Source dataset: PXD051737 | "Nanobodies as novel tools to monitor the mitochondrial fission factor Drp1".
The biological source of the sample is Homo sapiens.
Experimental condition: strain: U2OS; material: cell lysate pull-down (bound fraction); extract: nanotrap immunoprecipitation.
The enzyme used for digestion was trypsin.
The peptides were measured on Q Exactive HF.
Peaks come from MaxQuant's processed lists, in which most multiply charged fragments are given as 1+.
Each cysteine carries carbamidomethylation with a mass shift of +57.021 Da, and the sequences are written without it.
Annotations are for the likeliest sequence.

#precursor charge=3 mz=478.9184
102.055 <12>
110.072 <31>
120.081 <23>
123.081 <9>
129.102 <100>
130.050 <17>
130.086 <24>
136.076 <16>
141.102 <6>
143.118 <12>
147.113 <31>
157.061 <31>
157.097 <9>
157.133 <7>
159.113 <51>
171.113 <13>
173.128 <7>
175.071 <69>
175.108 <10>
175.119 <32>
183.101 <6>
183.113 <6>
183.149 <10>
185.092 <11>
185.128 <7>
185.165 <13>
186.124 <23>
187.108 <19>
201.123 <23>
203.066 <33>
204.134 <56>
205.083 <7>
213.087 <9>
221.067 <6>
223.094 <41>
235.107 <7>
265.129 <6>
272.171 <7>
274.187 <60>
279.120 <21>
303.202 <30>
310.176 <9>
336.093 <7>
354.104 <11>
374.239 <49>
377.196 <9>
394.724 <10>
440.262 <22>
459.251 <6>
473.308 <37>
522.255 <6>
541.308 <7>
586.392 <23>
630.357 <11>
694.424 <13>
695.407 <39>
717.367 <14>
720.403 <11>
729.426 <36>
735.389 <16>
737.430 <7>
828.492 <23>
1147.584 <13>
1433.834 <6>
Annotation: 175.119 (y1) | 440.262 (y4) | 541.308 (y5) | 735.389 (y7) | 1147.584 (y11) | 187.108 (b2) | 459.251 (y9-H2O^2+) | 159.113 (a2) | 110.072 (imm. H)
Peptide call: SVTPDSLGHTPPAR
P(correct): 85%
Not ruled out: something unlisted, probability 15%
Mods: none; Chemical formula: C61H99N19O21; Monoisotopic mass: 1433.7263 Da; Precursor mass error: +4.9 ppm; Share of listed intensity explained: 15%; Bond coverage: 6 of 13; From protein: Insulin receptor substrate 1 (IRS1, P35568); Organism: Homo sapiens